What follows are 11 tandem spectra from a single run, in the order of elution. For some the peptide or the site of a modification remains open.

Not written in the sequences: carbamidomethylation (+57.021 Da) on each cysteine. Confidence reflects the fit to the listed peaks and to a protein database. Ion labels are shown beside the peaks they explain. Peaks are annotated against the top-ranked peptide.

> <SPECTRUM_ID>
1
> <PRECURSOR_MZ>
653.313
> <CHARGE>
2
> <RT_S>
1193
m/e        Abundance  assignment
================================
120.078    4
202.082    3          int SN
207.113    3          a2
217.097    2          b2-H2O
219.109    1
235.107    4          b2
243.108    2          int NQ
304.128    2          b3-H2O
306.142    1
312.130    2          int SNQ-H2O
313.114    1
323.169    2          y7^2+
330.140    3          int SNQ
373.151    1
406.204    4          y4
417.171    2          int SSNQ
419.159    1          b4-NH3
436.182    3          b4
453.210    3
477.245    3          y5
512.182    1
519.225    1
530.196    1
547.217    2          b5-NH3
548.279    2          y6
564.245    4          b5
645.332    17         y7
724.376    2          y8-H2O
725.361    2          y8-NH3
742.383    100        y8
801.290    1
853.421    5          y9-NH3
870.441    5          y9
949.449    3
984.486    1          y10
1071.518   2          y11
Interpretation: FSSNQPPAAGSSR
Certainty: 99%
Alternatives: -
PTMs: none | Formula: C54H84N18O20 | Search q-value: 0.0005

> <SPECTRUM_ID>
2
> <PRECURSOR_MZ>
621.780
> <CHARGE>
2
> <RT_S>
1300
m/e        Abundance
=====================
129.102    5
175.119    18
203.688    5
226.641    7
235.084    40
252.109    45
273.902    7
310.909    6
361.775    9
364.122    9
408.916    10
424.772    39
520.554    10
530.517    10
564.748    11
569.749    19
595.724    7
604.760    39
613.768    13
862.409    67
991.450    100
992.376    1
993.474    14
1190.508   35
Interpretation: unidentified

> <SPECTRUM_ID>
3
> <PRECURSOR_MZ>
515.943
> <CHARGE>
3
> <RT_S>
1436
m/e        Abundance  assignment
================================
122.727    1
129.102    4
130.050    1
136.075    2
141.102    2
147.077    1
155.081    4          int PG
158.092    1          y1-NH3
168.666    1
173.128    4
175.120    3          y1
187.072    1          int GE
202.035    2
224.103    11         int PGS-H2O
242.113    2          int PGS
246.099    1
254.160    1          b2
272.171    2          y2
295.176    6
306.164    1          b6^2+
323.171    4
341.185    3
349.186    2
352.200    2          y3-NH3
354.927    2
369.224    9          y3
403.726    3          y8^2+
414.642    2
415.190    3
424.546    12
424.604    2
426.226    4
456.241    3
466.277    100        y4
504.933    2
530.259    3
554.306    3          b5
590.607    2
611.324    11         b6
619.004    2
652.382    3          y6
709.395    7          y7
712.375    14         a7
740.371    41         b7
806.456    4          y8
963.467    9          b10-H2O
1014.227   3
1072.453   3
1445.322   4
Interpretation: RPSVNGEPGSVPPPR
Certainty: 99%
Alternatives: -
PTMs: none | Formula: C66H108N22O21 | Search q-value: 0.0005

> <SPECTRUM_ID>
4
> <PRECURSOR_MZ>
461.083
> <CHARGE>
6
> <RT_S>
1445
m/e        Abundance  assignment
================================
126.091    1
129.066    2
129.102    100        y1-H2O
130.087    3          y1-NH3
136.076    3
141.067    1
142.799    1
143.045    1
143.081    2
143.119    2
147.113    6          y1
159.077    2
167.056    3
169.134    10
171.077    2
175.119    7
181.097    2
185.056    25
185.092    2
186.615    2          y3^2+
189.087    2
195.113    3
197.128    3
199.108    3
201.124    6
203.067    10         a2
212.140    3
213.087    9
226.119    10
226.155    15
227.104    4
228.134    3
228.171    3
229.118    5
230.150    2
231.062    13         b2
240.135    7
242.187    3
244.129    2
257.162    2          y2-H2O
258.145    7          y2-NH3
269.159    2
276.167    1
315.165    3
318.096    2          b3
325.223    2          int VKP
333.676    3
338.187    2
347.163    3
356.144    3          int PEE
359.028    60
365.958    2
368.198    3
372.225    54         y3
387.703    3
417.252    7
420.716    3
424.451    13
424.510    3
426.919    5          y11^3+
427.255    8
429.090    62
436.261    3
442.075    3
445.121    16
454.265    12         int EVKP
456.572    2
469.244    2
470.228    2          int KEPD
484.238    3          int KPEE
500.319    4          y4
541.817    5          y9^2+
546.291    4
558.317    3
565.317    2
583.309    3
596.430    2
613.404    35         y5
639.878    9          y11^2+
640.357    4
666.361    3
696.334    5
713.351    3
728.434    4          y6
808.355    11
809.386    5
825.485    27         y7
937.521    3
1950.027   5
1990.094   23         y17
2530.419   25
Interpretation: DDSTKPKPEEEVKPVKEPDIKPQK
Certainty: 90%
Alternatives: -
PTMs: none | Formula: C121H201N31O42 | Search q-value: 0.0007

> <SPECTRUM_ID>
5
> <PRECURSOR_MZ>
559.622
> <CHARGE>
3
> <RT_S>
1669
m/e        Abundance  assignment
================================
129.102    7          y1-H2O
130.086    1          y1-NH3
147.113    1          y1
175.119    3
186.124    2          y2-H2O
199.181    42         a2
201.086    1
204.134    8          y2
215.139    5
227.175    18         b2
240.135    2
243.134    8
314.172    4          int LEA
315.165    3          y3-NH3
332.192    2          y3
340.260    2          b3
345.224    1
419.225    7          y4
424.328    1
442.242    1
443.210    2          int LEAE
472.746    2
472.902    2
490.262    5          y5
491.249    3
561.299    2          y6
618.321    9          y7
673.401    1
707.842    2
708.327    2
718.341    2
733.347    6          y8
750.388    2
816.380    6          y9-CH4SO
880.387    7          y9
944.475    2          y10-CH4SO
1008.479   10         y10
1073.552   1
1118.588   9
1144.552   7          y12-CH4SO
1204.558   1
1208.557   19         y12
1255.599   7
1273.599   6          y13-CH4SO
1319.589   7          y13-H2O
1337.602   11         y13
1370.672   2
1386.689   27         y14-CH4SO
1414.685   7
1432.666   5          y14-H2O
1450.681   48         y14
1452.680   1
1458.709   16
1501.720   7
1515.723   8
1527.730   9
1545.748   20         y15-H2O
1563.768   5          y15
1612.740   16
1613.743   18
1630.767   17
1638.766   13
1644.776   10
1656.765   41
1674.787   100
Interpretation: IILEAEKM[+15.9949]DGAASQGK
Certainty: 99%
Alternatives: -
PTMs: oxidation on M8 | Formula: C70H121N19O26S | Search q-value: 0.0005

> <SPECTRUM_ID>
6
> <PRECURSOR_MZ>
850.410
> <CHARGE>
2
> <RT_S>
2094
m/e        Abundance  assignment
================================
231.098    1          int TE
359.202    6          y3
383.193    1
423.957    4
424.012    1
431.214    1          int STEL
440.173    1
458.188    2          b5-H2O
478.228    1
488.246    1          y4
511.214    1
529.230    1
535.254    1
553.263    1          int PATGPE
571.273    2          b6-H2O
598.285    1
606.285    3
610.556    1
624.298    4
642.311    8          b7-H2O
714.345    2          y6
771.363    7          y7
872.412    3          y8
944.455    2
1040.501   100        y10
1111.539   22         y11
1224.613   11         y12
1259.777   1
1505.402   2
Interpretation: GTSTELAPATGPEEPSR
Certainty: 99%
Alternatives: -
PTMs: none | Formula: C70H114N20O29 | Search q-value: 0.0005

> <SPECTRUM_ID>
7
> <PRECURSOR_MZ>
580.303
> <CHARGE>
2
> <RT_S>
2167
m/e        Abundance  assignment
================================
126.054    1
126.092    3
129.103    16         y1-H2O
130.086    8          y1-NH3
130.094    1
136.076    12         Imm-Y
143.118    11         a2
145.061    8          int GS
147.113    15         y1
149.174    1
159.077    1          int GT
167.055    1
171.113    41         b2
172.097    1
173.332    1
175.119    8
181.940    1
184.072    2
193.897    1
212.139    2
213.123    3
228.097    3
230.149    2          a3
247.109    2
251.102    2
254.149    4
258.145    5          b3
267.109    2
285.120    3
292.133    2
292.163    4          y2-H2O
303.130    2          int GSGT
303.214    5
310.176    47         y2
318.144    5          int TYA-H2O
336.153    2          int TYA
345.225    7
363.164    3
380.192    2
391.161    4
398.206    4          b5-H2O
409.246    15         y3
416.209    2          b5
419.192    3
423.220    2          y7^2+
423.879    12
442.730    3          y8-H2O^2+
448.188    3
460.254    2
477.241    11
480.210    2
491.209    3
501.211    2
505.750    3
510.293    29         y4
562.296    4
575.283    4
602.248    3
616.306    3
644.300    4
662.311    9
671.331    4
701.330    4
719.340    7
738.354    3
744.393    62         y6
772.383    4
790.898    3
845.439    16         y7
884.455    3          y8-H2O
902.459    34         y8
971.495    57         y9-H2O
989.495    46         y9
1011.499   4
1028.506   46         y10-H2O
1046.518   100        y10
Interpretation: LGSGTYATVYK
Certainty: 99%
Alternatives: -
PTMs: none | Formula: C53H82N12O17 | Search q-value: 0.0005

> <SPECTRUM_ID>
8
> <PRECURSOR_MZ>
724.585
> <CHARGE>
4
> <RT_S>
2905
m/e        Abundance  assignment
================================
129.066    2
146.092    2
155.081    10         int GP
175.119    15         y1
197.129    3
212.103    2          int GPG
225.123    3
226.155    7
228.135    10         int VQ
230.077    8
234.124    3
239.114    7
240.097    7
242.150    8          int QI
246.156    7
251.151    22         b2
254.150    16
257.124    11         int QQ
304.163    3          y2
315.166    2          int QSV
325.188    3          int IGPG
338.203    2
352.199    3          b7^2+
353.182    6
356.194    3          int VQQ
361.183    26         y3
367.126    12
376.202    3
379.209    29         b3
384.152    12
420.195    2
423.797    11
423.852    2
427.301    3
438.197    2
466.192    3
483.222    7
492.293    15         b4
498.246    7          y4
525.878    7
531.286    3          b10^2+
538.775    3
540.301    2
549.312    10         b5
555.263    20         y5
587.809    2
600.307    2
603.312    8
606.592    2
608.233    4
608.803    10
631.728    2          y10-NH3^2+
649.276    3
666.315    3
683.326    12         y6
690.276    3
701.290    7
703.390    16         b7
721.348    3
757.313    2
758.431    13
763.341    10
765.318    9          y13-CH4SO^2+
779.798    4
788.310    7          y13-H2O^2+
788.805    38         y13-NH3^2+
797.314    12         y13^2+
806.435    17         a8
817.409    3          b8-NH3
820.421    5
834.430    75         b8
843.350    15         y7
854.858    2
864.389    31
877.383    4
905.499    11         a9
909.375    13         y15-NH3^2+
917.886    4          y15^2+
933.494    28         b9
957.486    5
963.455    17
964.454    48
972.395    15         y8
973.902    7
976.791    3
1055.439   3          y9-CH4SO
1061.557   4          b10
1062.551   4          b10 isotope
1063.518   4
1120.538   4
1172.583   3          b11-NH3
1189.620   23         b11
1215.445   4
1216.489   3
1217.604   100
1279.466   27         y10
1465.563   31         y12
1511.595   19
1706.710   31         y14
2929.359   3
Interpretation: IHQIGPGMVQQIQSVCM[+15.9949]ECQGHGER
Certainty: 99%
Alternatives: -
PTMs: oxidation on M17 | Formula: C117H191N39O39S4 | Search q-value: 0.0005

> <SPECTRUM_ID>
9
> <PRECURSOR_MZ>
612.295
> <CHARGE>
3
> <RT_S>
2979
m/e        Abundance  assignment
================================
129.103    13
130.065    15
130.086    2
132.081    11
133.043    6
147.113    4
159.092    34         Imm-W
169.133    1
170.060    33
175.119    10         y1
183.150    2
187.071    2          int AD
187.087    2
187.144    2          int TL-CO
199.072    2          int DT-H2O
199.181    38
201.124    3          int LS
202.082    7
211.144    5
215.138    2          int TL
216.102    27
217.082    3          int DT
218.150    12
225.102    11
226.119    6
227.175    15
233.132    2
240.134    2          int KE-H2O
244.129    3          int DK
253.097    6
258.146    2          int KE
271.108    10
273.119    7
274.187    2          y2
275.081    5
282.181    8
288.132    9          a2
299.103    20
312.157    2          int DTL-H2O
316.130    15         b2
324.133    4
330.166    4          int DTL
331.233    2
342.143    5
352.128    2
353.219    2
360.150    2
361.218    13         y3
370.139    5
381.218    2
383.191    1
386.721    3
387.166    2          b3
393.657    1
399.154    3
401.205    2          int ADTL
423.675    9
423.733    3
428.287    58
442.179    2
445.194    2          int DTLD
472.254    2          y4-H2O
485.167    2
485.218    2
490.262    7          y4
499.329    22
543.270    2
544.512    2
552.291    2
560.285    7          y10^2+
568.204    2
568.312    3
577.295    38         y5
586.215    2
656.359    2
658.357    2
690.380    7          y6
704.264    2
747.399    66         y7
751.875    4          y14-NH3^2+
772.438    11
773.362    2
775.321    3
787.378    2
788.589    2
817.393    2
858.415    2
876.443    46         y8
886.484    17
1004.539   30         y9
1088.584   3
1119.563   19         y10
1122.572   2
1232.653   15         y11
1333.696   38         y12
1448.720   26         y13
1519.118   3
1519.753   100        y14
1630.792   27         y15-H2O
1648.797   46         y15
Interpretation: WEADTLDKEGLSESVR
Certainty: 90%
Alternatives: -
PTMs: none | Formula: C78H123N21O30 | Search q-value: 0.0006

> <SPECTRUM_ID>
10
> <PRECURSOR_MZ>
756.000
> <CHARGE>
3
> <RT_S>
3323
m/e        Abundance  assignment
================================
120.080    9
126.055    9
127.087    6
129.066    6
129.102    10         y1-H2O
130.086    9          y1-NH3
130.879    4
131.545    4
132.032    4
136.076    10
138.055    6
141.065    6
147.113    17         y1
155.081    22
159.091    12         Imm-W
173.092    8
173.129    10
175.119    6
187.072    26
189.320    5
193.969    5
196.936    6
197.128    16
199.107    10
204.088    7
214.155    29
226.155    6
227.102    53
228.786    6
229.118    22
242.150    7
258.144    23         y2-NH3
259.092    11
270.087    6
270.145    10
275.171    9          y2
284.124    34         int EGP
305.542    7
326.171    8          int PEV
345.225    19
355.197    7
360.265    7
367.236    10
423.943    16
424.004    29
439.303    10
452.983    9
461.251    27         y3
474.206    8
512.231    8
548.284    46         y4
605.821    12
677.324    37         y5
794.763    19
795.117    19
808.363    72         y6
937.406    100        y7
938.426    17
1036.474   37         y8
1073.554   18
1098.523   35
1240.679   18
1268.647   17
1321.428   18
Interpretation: QSVEETSGEGPEVEMESWQK
Certainty: 90%
Alternatives: -
PTMs: none | Formula: C94H144N24O39S | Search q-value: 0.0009

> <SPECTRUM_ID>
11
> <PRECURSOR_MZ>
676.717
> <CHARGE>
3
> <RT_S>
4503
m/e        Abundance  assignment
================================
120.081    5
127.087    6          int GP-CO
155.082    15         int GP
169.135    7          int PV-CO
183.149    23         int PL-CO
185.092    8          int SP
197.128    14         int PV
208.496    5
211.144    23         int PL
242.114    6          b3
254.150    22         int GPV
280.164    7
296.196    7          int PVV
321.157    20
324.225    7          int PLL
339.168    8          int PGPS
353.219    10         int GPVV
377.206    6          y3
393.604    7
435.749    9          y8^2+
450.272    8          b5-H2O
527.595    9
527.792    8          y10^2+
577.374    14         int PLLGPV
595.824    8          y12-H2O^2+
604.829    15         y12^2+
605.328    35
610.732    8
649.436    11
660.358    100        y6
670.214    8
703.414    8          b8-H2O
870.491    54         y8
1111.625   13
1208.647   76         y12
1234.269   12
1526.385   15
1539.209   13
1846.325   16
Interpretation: GSPLLGPVVPGPSPIPSVTEK
Certainty: 90%
Alternatives: -
PTMs: none | Formula: C93H154N22O28 | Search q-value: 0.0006

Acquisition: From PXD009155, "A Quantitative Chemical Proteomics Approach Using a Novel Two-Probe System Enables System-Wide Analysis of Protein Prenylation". Species listed for the study: Homo sapiens and Mus musculus. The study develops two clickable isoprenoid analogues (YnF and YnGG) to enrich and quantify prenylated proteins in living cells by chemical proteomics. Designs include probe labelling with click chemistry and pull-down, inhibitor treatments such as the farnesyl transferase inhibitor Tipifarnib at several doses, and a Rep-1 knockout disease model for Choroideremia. Enzyme used for proteolysis: trypsin. The mass spectrometer used for acquisition was Q Exactive.